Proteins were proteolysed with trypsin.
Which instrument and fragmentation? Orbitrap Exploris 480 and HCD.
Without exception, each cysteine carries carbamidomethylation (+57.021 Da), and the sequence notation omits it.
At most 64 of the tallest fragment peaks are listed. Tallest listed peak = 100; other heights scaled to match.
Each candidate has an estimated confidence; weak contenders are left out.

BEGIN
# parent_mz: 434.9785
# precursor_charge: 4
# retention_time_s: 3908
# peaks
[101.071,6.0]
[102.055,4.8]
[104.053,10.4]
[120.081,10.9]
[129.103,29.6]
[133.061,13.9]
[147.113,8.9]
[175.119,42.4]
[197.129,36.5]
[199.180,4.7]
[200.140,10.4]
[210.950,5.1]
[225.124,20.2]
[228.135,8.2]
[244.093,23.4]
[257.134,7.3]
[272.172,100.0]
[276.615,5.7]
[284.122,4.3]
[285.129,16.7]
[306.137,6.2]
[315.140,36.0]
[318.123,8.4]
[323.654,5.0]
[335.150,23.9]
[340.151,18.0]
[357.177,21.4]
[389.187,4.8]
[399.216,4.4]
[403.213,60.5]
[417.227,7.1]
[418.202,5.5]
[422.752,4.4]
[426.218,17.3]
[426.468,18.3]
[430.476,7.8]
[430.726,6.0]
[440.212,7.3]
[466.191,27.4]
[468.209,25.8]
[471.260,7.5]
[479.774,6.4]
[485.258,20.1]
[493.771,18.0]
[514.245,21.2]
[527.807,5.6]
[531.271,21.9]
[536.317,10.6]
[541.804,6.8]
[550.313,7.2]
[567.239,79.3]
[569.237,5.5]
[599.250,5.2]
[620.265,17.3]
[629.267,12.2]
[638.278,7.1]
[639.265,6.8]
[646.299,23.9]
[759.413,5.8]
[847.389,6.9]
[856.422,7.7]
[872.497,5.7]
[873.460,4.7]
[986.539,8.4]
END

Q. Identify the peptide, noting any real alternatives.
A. KMEKELINLATMCR, probability 99%

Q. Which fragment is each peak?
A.
567.239: y4
175.119: y1
466.191: y3
335.150: y2
485.258: b8-NH3 2+
493.771: b8 2+
620.265: y5-H2O
104.053: imm(M)
986.539: b8
318.123: y2-NH3
430.476: prec-H2O 4+
550.313: b9 2+
638.278: y5
847.389: y7-H2O
541.804: b9-NH3 2+
430.726: prec-NH3 4+
759.413: b6
872.497: b7
102.055: imm(E)
389.187: b3
284.122: y4 2+